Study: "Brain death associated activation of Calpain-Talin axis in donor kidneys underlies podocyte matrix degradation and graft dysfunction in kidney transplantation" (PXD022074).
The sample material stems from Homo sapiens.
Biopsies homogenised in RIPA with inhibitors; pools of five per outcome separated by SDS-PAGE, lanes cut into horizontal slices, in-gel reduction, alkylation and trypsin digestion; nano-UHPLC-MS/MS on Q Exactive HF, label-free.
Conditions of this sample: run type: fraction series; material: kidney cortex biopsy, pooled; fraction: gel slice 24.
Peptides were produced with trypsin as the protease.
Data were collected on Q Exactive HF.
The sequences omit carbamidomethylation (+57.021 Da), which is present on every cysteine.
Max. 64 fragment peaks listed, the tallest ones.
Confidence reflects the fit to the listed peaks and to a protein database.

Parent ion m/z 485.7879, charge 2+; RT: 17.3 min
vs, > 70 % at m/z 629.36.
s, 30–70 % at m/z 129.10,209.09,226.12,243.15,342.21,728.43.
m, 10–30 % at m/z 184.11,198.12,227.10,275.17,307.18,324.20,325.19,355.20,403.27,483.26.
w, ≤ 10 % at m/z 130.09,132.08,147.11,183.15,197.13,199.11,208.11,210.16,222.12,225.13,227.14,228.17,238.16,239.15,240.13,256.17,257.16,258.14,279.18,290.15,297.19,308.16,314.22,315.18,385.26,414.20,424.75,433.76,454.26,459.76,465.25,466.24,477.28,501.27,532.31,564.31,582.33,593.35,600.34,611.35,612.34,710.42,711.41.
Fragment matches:
| m/z | ion |
|---|---|
| 147.11 | y(1) +K |
| 275.17 | y(2) +Q |
| 403.27 | y(3) +K |
| 532.31 | y(4) +E |
| 629.36 | y(5) +P |
| 315.18 | y(5)^2 |
| 728.43 | y(6) +V |
| 243.15 | b(2) +NK |
| 342.21 | b(3) +V |
| 129.10 | y(1)-H2O |
| 130.09 | y(1)-NH3 |
| 257.16 | y(2)-H2O |
| 258.14 | y(2)-NH3 |
| 385.26 | y(3)-H2O |
| 611.35 | y(5)-H2O |
| 612.34 | y(5)-NH3 |
| 710.42 | y(6)-H2O |
| 225.13 | b(2)-H2O |
| 226.12 | b(2)-NH3 |
| 324.20 | b(3)-H2O |
| 325.19 | b(3)-NH3 |
| 314.22 | a(3) |
| 477.28 | precursor-NH3^2 |
| 197.13 | internal VP |
| 199.11 | internal PE-CO |
| 209.09 | internal PE-H2O |
| 227.10 | internal PE |
| 228.17 | internal KV |
| 355.20 | internal PEK |
| 454.26 | internal KVPE |
| 483.26 | internal PEKQ |
Plausible peptides:
* NKVPEKQK (prob. 99%)
Modified residues: none
Error: +0.5 ppm
Matched intensity: 80%
Bonds covered: 6 of 7
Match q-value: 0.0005